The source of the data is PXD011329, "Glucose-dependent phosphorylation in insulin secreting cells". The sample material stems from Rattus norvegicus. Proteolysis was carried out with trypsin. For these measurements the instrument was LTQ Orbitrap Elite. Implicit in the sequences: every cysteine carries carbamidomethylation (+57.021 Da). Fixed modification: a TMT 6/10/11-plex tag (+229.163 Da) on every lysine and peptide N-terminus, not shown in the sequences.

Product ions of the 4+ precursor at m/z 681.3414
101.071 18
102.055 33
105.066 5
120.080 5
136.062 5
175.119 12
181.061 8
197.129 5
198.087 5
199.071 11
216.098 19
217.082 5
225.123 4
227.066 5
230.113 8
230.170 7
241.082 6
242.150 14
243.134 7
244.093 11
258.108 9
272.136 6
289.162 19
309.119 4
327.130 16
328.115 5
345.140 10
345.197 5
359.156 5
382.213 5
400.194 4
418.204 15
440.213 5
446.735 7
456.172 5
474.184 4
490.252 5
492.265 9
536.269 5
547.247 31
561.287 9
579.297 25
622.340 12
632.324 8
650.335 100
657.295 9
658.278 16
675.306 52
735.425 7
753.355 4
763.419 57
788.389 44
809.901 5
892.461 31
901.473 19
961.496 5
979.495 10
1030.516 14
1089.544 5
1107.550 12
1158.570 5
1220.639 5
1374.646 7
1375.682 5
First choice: DFSALESQLQDTQELLQEENR (0.99)
Mods: only the fixed ones | Molecular formula: C112[13C]4H185N30[15N]O44 | Precursor error: +2.5 ppm | Matched intensity: 89% | Source protein: Myosin-9 (Myh9, Q62812) | Position in protein: 1302-1322 | Protein's organism: Rattus norvegicus | Precursor neutral mass: 2721.336 Da | Stretches of unproven order: D11-T12
Fragment annotation: immonium Q 101.07 | immonium E 102.06 | immonium F 120.08 | y1 175.12 | int SQ-18 198.09 | int ES-18 199.07 | int SQ 216.10 | int ES 217.08 | int LE-18 225.12 | int TQ 230.11 | intact tag 230.17 | int QL 242.15 | int LE 243.13 | int QD 244.09 | int QE 258.11 | y2-17 272.14 | y2 289.16 | int ESQ-18 327.13 | int ESQ 345.14 | b1 345.20 | int TQE 359.16 | y3-18 400.19 | y3 418.20 | int DTQE 474.18 | b2 492.27 | y4 547.25 | b3-18 561.29 | b3 579.30 | a4 622.34 | b4-18 632.32 | b4 650.34 | y5-18 657.30 | y5-17 658.28 | y5 675.31 | a5 735.43 | b5 763.42 | y6 788.39 | b6 892.46 | y7 901.47 | b7 979.50 | y8 1030.52 | b8-18 1089.54 | b8 1107.55 | y9 1158.57 | b9 1220.64 | y11 1374.65